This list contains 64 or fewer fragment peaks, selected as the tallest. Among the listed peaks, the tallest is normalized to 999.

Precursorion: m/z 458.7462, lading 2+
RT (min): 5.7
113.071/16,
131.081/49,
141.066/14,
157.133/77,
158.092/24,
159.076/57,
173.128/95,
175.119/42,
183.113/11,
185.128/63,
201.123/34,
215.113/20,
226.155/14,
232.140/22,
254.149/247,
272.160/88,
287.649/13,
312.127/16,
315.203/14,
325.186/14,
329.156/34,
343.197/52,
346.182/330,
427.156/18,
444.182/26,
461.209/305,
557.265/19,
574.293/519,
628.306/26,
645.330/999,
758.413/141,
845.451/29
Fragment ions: {"131.081": "a2", "141.066": "b2-H2O", "157.133": "int. IA-CO", "158.092": "y1-NH3", "159.076": "b2", "173.128": "int. SI-CO", "175.119": "y1", "183.113": "int. SI-H2O", "185.128": "int. IA", "201.123": "int. SI", "215.113": "y2-NH3", "232.140": "y2", "254.149": "b3-H2O", "272.160": "b3", "287.649": "y5^2", "315.203": "a4", "325.186": "b4-H2O", "329.156": "y3-NH3", "343.197": "b4", "346.182": "y3", "444.182": "y4-NH3", "461.209": "y4", "557.265": "y5-NH3", "574.293": "y5", "628.306": "y6-NH3", "645.330": "y6", "758.413": "y7", "845.451": "y8"}
Hits:
1) ASIAIDNGR	confident
PTMs: none
Formula: C37H65N13O14
Bonds covered: 8 of 8
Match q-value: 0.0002
Measured neutral mass: 915.478 Da

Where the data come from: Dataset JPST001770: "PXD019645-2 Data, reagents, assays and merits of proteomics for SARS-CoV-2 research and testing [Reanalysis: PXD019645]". Proteolysis: trypsin. Recorded on Orbitrap Fusion Lumos.